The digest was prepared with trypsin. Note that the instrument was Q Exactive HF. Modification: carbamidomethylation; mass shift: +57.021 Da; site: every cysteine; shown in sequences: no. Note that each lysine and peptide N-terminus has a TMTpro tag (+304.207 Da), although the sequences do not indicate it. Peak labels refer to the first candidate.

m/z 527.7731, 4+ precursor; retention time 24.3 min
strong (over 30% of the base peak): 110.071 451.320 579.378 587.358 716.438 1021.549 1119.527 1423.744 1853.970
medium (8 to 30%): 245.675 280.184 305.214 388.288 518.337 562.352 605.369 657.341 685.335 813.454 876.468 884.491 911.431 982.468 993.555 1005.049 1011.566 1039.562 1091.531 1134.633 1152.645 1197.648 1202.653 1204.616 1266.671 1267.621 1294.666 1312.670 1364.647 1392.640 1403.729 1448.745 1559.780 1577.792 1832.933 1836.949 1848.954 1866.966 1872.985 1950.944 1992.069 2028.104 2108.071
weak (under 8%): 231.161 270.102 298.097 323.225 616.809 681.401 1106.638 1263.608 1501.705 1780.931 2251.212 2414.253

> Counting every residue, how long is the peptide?
12 residues.

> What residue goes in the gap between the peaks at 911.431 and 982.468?
Observed difference: 71.037. Matching residue: alanine (A). Residue mass: 71.037.

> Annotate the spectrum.
451.320 is y1, 579.378 is y2, 716.438 is y3, 876.468 is y4, 1197.648 is y7, 1423.744 is y9, 231.161 is b1 2+, 518.337 is b2, 685.335 is b3, 911.431 is b5, 982.468 is b6, 1119.527 is b7, 616.809 is b8 2+, 1392.640 is b9, 562.352 is y2-NH3, 587.358 is b3-H3PO4, 813.454 is b5-H3PO4, 884.491 is b6-H3PO4, 1021.549 is b7-H3PO4, 1134.633 is b8-H3PO4, 1294.666 is b9-H3PO4, 1559.780 is b11-H3PO4, 657.341 is a3, 1091.531 is a7, 1364.647 is a9, 2108.071 is precursor, 270.102 is int. CH-CO, 298.097 is int. CH, 110.071 is imm H, 305.214 is tag ion

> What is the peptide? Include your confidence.
1. RGS(+79.97)PEAHLCHQK | firm

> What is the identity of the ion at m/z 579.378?
The peak at m/z 579.378 is the ion y2, which here means the last 2 residues (QK), charge 1+.

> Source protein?
Multiple C2 and transmembrane domain-containing protein 1 (Mctp1, D4ABL6), residues 180 to 191.